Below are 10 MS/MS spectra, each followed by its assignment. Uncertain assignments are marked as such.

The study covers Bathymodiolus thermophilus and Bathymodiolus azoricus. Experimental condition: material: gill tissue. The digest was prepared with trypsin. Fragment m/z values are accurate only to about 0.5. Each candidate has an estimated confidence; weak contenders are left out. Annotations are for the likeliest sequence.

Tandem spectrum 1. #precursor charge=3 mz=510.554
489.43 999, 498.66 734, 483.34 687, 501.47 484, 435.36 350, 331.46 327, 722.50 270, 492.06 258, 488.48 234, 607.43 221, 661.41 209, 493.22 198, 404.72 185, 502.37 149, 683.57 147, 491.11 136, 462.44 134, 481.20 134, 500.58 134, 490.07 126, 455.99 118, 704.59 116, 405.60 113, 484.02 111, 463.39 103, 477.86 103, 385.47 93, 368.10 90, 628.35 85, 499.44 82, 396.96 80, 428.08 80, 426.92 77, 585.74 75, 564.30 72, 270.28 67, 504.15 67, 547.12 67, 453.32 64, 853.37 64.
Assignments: no ion series assigned
Candidates, best first: none found
Observed mass: 1528.640 Da

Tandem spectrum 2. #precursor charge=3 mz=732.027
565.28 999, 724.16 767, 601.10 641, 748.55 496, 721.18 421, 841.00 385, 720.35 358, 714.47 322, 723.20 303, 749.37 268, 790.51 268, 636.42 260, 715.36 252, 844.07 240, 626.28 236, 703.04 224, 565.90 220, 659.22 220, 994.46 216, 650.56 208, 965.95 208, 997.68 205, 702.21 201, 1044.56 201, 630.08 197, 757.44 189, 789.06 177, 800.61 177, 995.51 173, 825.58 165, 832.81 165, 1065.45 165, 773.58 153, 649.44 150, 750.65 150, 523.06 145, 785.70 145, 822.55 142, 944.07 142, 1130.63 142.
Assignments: {"y7": 790.51, "y11^2": 565.28, "y12^2": 601.10, "y13^2": 650.56, "y14^2": 724.16, "b6": 649.44, "b7": 748.55, "b9": 994.46, "b10": 1065.45, "b14^2": 703.04, "b7 M+1": 749.37, "b9 M+1": 995.51}
Candidates, best first: {"FDSVEAVFVAPGNAGTQLEDK": "probable"}
Modified residues: none
Observed mass: 2193.059 Da

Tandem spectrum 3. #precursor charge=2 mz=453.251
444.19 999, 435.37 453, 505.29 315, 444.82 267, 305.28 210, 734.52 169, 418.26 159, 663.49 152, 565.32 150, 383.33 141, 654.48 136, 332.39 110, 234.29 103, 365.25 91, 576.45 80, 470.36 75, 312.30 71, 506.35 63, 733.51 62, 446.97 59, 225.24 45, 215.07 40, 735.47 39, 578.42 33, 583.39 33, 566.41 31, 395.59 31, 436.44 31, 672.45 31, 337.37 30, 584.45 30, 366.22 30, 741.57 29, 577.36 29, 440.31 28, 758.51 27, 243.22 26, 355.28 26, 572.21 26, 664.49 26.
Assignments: {"y2": 234.29, "y3": 305.28, "y4": 418.26, "y5": 505.29, "y6": 576.45, "y7": 663.49, "y7^2": 332.39, "b2": 243.22, "b7": 672.45, "y8-H2O": 758.51, "b2-H2O": 225.24, "b3-H2O": 312.30, "b4-H2O": 383.33, "b5-H2O": 470.36, "b6-H2O": 583.39, "b7-H2O": 654.48, "p-H2O^2": 444.19, "y5 M+1": 506.35, "y6 M+1": 577.36, "y7 M+1": 664.49}
Candidates, best first: {"ELSASIASK": "secure"}
Modified residues: none
Observed mass: 904.487 Da

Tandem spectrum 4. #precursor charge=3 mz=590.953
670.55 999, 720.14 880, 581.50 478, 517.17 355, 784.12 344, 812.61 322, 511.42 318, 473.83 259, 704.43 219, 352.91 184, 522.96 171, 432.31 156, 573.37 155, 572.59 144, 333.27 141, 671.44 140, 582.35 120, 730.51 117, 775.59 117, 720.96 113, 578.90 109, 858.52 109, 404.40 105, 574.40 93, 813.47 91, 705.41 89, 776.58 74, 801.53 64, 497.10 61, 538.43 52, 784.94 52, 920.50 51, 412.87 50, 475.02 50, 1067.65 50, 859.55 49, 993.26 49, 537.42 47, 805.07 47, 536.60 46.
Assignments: no ion series assigned
Candidates, best first: unidentified
Observed mass: 1769.837 Da

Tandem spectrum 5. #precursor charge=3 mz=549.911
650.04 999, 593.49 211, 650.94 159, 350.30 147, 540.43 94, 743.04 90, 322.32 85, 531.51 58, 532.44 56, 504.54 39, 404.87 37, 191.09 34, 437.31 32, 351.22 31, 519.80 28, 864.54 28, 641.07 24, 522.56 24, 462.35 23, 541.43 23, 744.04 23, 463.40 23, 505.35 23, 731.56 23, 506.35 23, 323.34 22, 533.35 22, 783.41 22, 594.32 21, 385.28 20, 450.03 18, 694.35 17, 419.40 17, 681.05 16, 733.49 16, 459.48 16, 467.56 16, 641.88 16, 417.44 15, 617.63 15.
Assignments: {"y7^2": 404.87, "y8^2": 462.35, "y9^2": 519.80, "y10^2": 593.49, "y11^2": 650.04, "y12^2": 743.04, "b2": 350.30, "a2": 322.32, "b2 M+1": 351.22}
Candidates, best first: {"YWLFDDSDSDEKK": "probable"}
Modified residues: none
Observed mass: 1646.711 Da

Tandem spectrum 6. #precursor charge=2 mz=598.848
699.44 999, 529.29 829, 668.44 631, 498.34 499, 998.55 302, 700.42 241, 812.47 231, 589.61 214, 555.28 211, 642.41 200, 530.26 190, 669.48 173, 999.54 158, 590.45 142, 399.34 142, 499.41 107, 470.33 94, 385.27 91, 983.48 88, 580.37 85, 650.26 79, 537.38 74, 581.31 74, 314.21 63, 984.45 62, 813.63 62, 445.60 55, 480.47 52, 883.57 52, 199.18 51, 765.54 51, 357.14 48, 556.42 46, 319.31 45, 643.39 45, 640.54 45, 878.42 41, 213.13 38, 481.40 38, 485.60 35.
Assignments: no ion series assigned
Candidates, best first: unassigned
Observed mass: 1195.681 Da

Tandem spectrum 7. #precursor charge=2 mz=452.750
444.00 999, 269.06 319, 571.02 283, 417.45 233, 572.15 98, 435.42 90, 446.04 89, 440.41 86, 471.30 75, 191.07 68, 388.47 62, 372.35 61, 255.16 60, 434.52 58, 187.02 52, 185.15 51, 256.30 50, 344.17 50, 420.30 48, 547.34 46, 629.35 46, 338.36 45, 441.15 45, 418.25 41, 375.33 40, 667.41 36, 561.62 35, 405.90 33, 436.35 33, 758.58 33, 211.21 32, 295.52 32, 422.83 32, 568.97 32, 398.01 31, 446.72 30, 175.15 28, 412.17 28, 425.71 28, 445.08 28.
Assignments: no ion series assigned
Candidates, best first: no confident match
Observed mass: 903.485 Da

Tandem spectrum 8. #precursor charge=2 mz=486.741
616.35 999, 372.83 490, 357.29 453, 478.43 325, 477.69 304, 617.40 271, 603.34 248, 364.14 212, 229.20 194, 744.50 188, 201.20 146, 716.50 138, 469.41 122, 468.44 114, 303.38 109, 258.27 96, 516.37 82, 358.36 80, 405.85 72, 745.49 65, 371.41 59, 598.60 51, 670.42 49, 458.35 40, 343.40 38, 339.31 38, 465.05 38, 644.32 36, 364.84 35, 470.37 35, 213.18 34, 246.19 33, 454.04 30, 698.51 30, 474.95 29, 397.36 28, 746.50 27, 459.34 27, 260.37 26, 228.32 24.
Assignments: {"y2": 303.38, "y4^2": 260.37, "y5": 616.35, "y6": 744.50, "y6^2": 372.83, "b2": 229.20, "b3": 357.29, "b6": 670.42, "b3-H2O": 339.31, "a2": 201.20, "p-H2O^2": 477.69, "b3 M+1": 358.36, "y5 M+1": 617.40, "y6 M+1": 745.49}
Candidates, best first: {"DIQPTDQR": "favoured"}
Observed mass: 971.467 Da

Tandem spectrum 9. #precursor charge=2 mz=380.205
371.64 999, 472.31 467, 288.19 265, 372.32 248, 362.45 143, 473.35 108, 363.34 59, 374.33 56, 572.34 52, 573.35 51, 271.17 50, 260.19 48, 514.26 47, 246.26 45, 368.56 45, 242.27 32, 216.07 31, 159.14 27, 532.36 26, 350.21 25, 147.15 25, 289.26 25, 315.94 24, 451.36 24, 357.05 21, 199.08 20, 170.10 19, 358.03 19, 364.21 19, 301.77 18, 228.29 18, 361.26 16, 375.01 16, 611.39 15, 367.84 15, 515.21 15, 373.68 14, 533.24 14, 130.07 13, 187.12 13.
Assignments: no ion series assigned
Candidates, best first: no reliable match
Observed mass: 758.395 Da

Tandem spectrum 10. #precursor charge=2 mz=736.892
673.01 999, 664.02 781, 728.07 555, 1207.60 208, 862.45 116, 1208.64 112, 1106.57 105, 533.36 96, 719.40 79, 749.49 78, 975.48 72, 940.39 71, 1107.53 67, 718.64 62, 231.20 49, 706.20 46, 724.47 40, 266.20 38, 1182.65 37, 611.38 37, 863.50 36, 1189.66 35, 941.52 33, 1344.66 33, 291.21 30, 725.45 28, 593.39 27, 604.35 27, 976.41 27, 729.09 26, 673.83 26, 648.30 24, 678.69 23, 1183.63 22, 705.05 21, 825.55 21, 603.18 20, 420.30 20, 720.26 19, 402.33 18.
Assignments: no ion series assigned
Candidates, best first: unidentified
Observed mass: 1471.769 Da